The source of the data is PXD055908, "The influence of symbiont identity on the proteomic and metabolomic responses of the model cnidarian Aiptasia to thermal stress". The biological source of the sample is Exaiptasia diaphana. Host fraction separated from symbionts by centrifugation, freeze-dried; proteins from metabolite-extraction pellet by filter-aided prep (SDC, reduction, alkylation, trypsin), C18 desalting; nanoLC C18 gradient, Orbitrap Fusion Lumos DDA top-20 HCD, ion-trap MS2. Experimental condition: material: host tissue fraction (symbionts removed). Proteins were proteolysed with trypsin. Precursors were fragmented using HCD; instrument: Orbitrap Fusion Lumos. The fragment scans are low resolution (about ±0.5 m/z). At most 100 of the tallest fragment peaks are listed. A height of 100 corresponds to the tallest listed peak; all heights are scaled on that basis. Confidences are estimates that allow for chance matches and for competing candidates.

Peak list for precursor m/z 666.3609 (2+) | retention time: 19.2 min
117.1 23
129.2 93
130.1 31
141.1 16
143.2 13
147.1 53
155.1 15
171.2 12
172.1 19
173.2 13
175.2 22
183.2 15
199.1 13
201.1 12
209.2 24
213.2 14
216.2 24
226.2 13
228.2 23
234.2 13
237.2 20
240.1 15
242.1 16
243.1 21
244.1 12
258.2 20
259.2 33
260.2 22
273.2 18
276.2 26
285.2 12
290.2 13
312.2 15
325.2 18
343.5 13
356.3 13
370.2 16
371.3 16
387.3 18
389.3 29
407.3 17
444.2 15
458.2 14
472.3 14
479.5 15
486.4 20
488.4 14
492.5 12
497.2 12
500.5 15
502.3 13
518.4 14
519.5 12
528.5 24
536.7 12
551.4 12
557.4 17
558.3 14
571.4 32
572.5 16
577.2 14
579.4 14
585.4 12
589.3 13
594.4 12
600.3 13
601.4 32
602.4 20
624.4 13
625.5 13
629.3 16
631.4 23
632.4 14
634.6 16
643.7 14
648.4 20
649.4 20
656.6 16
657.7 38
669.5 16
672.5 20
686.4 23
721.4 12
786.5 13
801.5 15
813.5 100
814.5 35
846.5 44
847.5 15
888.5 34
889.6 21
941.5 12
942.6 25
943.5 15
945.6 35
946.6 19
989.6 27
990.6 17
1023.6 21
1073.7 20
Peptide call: [+57.0215]-SNKVSQLEIEK (prob. 80%)
Precursor neutral mass: 1330.707 Da
Fragment ions:
mz,ion
117.1,a1
129.2,y1-18
147.1,y1
242.1,b2-17
258.2,y2-18
259.2,b2
276.2,y2
370.2,b3-17
371.3,y3-18 or y6-18^2
387.3,b3
389.3,y3
486.4,b4
518.4,y4
594.4,y10^2
631.4,y5
657.7,precursor-18^2
846.5,y7
847.5,y7 13C
945.6,y8
946.6,y8 13C
1073.7,y9